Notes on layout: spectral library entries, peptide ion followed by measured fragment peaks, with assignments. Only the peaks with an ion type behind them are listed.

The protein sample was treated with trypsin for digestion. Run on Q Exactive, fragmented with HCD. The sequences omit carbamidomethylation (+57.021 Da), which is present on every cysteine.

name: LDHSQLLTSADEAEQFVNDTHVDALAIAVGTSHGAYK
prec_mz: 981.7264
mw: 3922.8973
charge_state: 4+
mz: [101.071,102.055,110.071,120.081,129.066,129.102,130.086,136.075,147.112,157.133,185.129,201.086,242.150,245.075,274.103,310.177,316.111,366.174,375.151,410.701,438.235,453.208,460.234,468.183,495.753,575.299,581.264,582.278,591.292,655.806,656.314,662.320,694.352,763.366,802.383,807.435,820.390,890.462,908.477,919.457,990.494,1020.503,1066.564,1070.032,1103.581,1143.557,1174.606,1181.574,1310.605,1319.111,1411.146,1411.653]
intensity: [20,14,37,35,9,16,12,21,17,19,19,15,11,20,11,14,17,17,11,14,23,12,19,10,10,15,24,13,12,13,15,18,31,21,11,36,100,14,21,51,56,17,13,16,16,9,13,12,17,14,10,19]
annotation: ["Imm-Q","Imm-E","Imm-H","Imm-F","GA internal","y1-H2O","y1-NH3","Imm-Y","y1","AL-CO internal","AL internal","EA internal","QL internal","DE internal","SAD internal","y2","ADE internal","b3","TSAD internal","y8++","y4","b4","y9++","DHSQ internal","y10++","y5","b5","b11-H2O++","b11++","b12++","b12++ 13C","y6","b6","y7","y8-H2O","b7","y8","b8-H2O","b8","y9","y10","y20++","b10","y21++","y11","y22++","y12","b11","b12","b24++","b26++","b26++ 13C"]
Posterior probability: 0.99

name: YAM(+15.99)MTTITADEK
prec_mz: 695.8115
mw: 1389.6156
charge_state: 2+
mz: [129.102,130.085,136.075,147.112,155.081,173.091,207.112,215.139,219.078,235.107,245.076,258.144,276.153,279.082,288.119,318.144,382.141,391.180,462.219,563.263,676.347,777.393,860.431,878.437,1009.483]
intensity: [28,17,100,32,20,5,64,15,18,37,5,31,31,14,16,18,30,11,18,29,12,24,5,31,19]
annotation: ["y1-H2O","y1-NH3","Imm-Y","y1","TA-H2O internal","TA internal","a2","TI internal","AM(+15.99) internal","b2","DE internal","y2-H2O","y2","M(+15.99)M internal","TAD internal","b3-CH4SO","b3","y3","y4","y5","y6","y7","y8-H2O","y8","y9"]
Posterior probability: 0.99

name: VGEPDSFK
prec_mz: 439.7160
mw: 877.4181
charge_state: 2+
mz: [102.055,120.080,129.102,130.086,147.112,157.096,159.076,187.070,213.086,258.144,282.107,294.179,297.150,300.119,381.211,496.235,593.289,779.353]
intensity: [36,39,62,24,40,72,9,25,21,13,13,18,18,17,45,8,100,58]
annotation: ["Imm-E","Imm-F","a2","y1-NH3","y1","b2","GE-CO internal","GE internal","PD internal","a3","PDS-H2O internal","y2","y5++","PDS internal","y3","y4","y5","y7"]
Posterior probability: 0.99

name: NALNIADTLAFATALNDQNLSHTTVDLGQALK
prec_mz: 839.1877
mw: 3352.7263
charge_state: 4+
mz: [110.071,120.080,129.102,130.086,145.097,147.112,155.081,157.133,158.092,173.091,185.128,186.087,191.117,200.139,219.112,228.133,260.196,271.177,282.142,286.176,299.170,331.232,396.187,401.204,413.212,516.312,526.296,629.395,744.426,795.401,796.388,804.414,812.927,813.416,870.440,926.481,927.463,927.968,944.527,980.492,984.007,997.528,1019.518,1045.578,1070.049,1070.546,1105.569,1182.627,1269.684]
intensity: [7,100,13,6,6,13,8,11,37,9,8,42,10,10,10,21,8,5,7,5,41,9,5,5,15,9,10,19,10,5,6,7,5,10,6,5,10,13,6,7,12,14,9,7,6,12,6,6,8]
annotation: ["Imm-H","Imm-F","y1-H2O","y1-NH3","AT-CO internal","y1","AT-H2O internal","AL-CO internal","a2","AT internal","AL internal","b2","AF-CO internal","LN-CO internal","AF internal","LN internal","y2","a3","b3-NH3","TLA internal","b3","y3","b4-NH3","IADT internal","b4","y5","b5","y6","y7","b8-H2O","b8-NH3","y15-NH3++","y15++","b8","y16++","b9","y17++","y17++ 13C","y9","b10-NH3","y18++","b10","y19++","y10","y20++","y20++ 13C","y21++","y11","y12"]
Posterior probability: 0.99

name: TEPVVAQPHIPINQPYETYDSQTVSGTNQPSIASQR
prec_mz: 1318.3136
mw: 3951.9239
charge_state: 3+
mz: [101.071,110.071,136.076,167.081,169.133,175.119,185.091,197.128,203.102,216.098,231.096,233.128,235.119,243.109,261.123,296.196,303.177,325.187,328.149,348.204,367.233,390.163,390.209,427.218,453.244,461.246,491.214,495.290,508.278,526.287,574.328,579.311,661.356,725.377,741.382,758.414,769.300,869.431,886.468,1000.519,1072.565,1101.549,1158.582,1228.597,1245.617,1344.665,1445.713,1446.717,1524.797,1525.788]
intensity: [5,3,6,4,30,22,4,39,21,7,19,7,14,3,5,20,10,5,6,4,9,6,39,10,6,58,3,8,7,6,10,4,7,4,4,100,4,5,10,15,7,5,14,4,37,10,6,6,5,7]
annotation: ["Imm-Q","Imm-H","Imm-Y","PS-H2O internal","PV-CO internal","y1","PS internal","PV internal","a2","SQ internal","b2","PY-CO internal","PH internal","NQ internal","PY internal","PVV internal","y2","PIN internal","b3","PHI internal","PVVA internal","PYE internal","y3","b4","PINQ internal","y4","PYET internal","PVVAQ internal","b5-H2O","b5","y5","b6-H2O","y6","b7","y7-NH3","y7","PYETYD internal","y8-NH3","y8","y9","b10","y10","y11","y12-NH3","y12","y13","y14","y14 13C","b14","b14 13C"]
Posterior probability: 0.99